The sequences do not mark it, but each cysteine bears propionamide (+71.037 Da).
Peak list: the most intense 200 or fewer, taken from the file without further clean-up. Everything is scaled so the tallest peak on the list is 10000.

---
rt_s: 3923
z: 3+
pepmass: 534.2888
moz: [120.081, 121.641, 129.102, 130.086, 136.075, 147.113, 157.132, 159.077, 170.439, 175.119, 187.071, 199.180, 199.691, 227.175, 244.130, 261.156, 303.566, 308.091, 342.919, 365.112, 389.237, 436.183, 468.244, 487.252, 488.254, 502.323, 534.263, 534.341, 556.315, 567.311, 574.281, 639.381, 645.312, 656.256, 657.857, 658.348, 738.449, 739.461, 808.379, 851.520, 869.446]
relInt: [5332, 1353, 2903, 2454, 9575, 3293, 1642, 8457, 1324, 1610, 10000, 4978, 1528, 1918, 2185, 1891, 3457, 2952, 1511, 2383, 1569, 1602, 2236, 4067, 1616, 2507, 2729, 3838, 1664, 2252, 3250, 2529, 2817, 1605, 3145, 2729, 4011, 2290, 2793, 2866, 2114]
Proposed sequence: LLPEGLAVYASPENK (prob. 0.99)
Modified residues: none
Elemental formula: C73H117N17O23
Explained intensity: 39%
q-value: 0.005
Protein match: Large ribosomal subunit protein bL9m (MRPL9, Q2TBK2)
Location: 123-137
Protein's organism: Bos taurus
Neutral mass: 1599.845 Da
Matched peaks: [(129.102, "y1-18"), (130.086, "y1-17"), (136.075, "Y immonium"), (147.113, "y1"), (199.180, "a2"), (227.175, "b2"), (244.130, "y4^2"), (261.156, "y2"), (468.244, "int. PEGLA"), (487.252, "y4"), (488.254, "y4+i"), (567.311, "int. PEGLAV"), (574.281, "y5"), (645.312, "y6"), (808.379, "y7")]

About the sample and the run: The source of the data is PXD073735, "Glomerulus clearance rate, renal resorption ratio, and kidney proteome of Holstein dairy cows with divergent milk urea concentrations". Derived from Bos taurus. Recorded for this sample: strain: German Holstein; material: kidney cortex and medulla; medium: total mixed ration, 15% crude protein. The peptides come from proteins digested with trypsin. Spectrometer: Q Exactive HF.